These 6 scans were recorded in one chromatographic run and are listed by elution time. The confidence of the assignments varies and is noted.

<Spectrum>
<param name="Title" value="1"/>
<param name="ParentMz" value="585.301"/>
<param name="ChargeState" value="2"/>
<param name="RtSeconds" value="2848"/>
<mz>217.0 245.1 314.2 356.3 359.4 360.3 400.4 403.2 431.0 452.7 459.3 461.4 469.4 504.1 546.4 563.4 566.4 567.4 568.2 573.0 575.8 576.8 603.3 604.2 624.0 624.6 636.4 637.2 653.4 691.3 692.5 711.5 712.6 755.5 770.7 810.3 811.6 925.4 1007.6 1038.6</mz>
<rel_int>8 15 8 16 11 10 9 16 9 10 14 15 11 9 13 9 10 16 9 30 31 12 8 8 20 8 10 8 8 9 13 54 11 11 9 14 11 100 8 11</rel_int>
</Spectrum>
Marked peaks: 217.0 -> a2, 245.1 -> b2, 356.3 -> y3-H2O or y6 2+, 459.3 -> b4, 461.4 -> y4, 546.4 -> b5, 624.6 -> y5, 691.3 -> b6-H2O, 711.5 -> y6, 712.6 -> y6 M+1, 810.3 -> y7, 925.4 -> y8, 1038.6 -> y9
Putative peptide: MIDVSYSNIK [0.99]
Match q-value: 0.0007
Protein's organism: Homo sapiens
Measured neutral mass: 1168.587 Da

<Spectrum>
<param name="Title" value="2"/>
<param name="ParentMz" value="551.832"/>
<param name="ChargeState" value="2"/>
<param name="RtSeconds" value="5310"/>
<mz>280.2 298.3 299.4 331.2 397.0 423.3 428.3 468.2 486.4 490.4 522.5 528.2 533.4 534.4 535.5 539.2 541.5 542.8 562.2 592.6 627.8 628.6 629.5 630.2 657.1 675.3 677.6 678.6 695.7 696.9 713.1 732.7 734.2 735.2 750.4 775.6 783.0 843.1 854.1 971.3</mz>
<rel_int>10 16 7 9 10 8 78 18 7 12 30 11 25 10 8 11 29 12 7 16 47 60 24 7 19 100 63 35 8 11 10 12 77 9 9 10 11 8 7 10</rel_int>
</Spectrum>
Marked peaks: 331.2 -> y3, 397.0 -> b4-H2O, 428.3 -> y4, 541.5 -> y5, 542.8 -> parent-H2O 2+, 562.2 -> b5, 675.3 -> b6, 775.6 -> y7
Putative peptide: LLTSFLPAQL [0.99]
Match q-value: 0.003
Protein's organism: Homo sapiens
Measured neutral mass: 1101.649 Da

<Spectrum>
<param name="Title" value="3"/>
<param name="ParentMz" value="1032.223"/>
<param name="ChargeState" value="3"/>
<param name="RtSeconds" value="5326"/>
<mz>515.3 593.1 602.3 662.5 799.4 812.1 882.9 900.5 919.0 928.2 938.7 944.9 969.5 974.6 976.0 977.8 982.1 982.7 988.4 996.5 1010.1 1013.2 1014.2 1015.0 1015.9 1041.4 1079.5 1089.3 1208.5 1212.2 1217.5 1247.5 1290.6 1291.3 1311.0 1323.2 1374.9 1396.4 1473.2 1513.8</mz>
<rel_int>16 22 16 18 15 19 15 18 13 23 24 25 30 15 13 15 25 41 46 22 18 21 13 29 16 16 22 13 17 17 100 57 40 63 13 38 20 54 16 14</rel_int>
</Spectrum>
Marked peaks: 602.3 -> b11 2+, 969.5 -> b27 3+, 988.4 -> b28 3+, 1217.5 -> b22 2+, 1311.0 -> b24 2+
Putative peptide: DSVPKEHILPSLAHLLPALDC[+71.0371]LEGSTPGL with an M+1 precursor [0.60]
Measured neutral mass: 3093.647 Da (M+1 peak)

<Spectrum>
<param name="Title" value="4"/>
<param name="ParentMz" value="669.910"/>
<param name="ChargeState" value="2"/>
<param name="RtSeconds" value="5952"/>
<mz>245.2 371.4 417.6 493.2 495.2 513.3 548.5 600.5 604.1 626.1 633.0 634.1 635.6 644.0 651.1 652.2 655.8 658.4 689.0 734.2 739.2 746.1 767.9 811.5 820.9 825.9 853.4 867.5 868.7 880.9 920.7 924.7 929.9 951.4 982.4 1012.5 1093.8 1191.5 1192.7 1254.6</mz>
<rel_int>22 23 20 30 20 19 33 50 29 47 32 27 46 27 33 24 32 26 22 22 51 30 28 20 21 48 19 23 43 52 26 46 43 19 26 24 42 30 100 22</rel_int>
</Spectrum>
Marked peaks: 495.2 -> b5-H2O, 513.3 -> b5, 600.5 -> y5, 626.1 -> b6, 739.2 -> b7, 867.5 -> b8, 1093.8 -> b10, 1192.7 -> b11
Putative peptide: AAQIELLQLLVQ [0.98]
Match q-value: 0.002
Measured neutral mass: 1337.805 Da

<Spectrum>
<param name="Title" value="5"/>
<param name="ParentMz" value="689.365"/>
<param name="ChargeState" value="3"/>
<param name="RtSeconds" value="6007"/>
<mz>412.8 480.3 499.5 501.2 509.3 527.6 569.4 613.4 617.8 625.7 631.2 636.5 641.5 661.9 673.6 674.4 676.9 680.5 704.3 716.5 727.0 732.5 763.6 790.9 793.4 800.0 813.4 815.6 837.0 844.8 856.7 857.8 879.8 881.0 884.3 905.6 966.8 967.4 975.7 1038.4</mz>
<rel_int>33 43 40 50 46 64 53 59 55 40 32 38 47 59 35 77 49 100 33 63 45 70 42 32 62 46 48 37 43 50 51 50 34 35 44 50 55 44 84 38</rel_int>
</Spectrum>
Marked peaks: nothing assigned
Putative peptide: not identified
Measured neutral mass: 2065.073 Da

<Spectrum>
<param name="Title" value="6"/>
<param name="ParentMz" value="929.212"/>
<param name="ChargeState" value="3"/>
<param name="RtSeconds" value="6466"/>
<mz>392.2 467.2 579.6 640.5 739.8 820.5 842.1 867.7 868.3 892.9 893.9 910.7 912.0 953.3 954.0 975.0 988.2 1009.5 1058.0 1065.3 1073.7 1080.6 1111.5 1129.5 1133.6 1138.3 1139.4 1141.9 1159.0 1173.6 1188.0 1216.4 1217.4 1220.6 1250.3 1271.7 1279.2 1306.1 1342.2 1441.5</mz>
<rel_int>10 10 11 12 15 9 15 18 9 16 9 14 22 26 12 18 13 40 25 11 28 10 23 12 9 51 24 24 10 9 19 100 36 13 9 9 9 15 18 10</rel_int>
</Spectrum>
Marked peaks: 640.5 -> y6, 1129.5 -> b20 2+, 1271.7 -> y23 2+
Putative peptide: LQTYKTAVETAVLLLRIDDIVSGHK with an M+2 precursor [0.35]
Measured neutral mass: 2784.614 Da (M+2 peak)

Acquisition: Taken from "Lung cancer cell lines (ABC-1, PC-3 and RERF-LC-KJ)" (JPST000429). The sample was prepared from Homo sapiens. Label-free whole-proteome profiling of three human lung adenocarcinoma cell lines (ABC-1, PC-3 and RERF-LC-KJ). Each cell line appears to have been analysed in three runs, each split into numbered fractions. The sample: strain: RERF-LC-KJ; material: cells; health: lung adenocarcinoma. Proteins were cut into peptides with trypsin. Note that the data were acquired on LTQ Orbitrap with CID fragmentation. Fragment masses are of low resolution, good to about 0.5 m/z.